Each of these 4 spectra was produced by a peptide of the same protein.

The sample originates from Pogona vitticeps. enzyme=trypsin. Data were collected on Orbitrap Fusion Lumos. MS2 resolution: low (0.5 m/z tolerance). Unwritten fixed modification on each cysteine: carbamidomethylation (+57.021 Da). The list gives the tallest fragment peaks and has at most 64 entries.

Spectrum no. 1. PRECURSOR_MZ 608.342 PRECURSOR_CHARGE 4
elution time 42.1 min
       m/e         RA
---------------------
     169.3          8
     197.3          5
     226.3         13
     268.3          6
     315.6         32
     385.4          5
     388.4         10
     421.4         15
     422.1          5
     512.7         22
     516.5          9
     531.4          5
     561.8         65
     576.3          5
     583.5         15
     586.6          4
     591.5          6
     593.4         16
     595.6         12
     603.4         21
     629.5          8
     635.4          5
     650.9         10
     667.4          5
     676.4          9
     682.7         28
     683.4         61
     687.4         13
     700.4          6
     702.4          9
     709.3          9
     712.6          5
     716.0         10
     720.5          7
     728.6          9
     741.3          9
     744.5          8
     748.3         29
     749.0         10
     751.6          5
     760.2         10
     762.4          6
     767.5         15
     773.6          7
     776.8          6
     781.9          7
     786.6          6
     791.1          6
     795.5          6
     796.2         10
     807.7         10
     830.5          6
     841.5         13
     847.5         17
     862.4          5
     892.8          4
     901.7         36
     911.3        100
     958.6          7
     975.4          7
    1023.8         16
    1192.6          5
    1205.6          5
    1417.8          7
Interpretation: TSPVPKPSRPPTSVSAPDLKNVR
Probability correct: 99%
Labelled peaks:
  268.3 b3-H2O
  315.6 y5^2
  385.4 b4
  388.4 y3
  421.4 y7^2
  516.5 y4
  593.4 y11^2
  629.5 y5
  716.0 y20^3
  741.3 y14^2
  744.5 y6
  748.3 y21^3
  760.2 b15^2
  786.6 b16-H2O^2
  795.5 b16^2
  841.5 y7
  862.4 y16^2
  901.7 b18^2
  911.3 y17^2
  975.4 y18^2
  1023.8 y19^2

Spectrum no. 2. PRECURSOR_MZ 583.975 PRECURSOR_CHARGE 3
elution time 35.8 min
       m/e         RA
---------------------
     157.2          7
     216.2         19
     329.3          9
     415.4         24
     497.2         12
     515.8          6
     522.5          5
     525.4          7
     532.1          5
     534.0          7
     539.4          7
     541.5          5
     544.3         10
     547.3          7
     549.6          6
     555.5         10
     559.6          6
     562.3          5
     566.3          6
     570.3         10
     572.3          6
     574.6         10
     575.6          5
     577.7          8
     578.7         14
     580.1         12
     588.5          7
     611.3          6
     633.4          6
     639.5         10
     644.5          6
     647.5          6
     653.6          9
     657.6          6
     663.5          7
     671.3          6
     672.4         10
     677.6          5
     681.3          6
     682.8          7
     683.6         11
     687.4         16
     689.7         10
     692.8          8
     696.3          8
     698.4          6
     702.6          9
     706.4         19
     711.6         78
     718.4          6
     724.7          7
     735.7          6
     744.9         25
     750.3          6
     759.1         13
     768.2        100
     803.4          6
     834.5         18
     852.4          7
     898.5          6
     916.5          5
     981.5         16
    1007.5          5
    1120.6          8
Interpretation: SKIGSTDNIKYQPGGGK
Probability correct: 99%
Labelled peaks:
  216.2 b2
  329.3 b3
  415.4 y5
  525.4 y6-H2O
  574.6 b6
  580.1 y11-H2O^2
  639.5 y12^2
  672.4 b7-NH3
  682.8 y13^2
  702.6 y14-H2O^2
  706.4 y7
  711.6 y14^2
  759.1 y15-H2O^2
  768.2 y15^2
  803.4 b8
  834.5 y8
  898.5 b9-H2O
  916.5 b9

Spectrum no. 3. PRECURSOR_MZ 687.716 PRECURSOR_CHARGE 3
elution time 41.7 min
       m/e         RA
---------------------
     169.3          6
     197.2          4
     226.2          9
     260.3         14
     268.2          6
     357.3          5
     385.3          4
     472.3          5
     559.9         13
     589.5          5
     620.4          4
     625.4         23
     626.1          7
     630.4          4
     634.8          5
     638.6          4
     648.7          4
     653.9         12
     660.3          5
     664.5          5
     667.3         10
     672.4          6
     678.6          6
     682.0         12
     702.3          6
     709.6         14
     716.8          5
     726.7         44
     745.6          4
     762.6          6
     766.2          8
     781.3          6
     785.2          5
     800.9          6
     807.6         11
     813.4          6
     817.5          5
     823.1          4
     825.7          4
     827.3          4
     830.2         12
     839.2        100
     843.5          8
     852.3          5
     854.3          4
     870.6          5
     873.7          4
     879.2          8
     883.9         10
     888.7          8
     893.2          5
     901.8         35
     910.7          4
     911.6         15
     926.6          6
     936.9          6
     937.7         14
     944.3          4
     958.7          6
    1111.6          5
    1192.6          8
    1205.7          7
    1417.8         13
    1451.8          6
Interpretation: TSPVPKPSRPPTSVSAPDLK
Probability correct: 99%
Labelled peaks:
  260.3 y2
  268.2 b3-H2O
  385.3 b4
  472.3 y4
  559.9 y16^3
  625.4 y18^3 or y12-H2O^2
  630.4 y6
  667.3 b13^2
  682.0 parent-H2O^3
  726.7 y14^2
  830.2 y16-H2O^2
  839.2 y16^2
  888.7 y17^2
  901.8 b18^2
  1111.6 y11
  1451.8 y14

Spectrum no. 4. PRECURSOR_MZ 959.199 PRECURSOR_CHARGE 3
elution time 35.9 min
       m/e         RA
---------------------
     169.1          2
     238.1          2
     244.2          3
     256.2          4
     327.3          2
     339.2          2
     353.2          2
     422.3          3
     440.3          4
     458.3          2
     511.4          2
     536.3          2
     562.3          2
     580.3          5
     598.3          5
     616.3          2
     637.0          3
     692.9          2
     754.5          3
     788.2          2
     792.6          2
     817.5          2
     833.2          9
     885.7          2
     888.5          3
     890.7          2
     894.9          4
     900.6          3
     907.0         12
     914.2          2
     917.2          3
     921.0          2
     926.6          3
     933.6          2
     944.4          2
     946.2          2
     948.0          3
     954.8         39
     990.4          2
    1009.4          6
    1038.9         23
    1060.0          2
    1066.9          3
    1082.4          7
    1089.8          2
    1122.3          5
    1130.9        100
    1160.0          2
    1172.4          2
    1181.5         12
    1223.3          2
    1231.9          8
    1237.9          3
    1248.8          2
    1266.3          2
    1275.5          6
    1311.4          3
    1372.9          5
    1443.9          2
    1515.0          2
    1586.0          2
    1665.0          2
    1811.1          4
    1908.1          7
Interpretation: SAPASTTPSPAPPGAAAAPASRPKPKPAVPK
Probability correct: 98%
Labelled peaks:
  244.2 y2
  256.2 b3
  327.3 b4
  511.4 y5
  598.3 b7-H2O
  616.3 b7
  907.0 y29^3
  954.8 y20^2
  1038.9 y22^2
  1082.4 y23^2
  1130.9 y24^2
  1172.4 y25-H2O^2
  1181.5 y25^2
  1231.9 y26^2 or b27^2
  1266.3 y27-H2O^2
  1275.5 y27^2
  1372.9 y13
  1443.9 y14
  1515.0 y15
  1586.0 y16
  1811.1 y19
  1908.1 y20

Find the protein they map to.
Microtubule-associated protein (LOC110082539, A0ABM5GME4).